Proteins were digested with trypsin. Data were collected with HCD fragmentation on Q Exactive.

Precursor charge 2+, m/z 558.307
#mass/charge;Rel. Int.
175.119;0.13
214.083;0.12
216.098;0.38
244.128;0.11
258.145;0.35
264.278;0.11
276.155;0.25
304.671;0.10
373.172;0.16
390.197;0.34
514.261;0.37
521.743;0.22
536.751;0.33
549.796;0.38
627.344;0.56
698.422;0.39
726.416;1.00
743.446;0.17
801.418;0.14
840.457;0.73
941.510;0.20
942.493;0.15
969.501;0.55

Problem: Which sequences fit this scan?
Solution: RVEELVNEK
Probability: 99%
Runners-up: none in contention

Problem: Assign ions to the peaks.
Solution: y2-H2O 258.145, y2 276.155, y3-NH3 373.172, y3 390.197, b4 514.261, precursor-NH3^2 549.796, b5 627.344, a6 698.422, b6 726.416, b7 840.457, a8 941.510, b8 969.501

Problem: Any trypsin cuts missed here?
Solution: The peptide has 1, after R1.

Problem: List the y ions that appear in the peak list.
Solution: y2 and y3.

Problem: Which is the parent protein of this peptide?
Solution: Alanine--tRNA ligase (alaS, O67323), residues 606 to 614.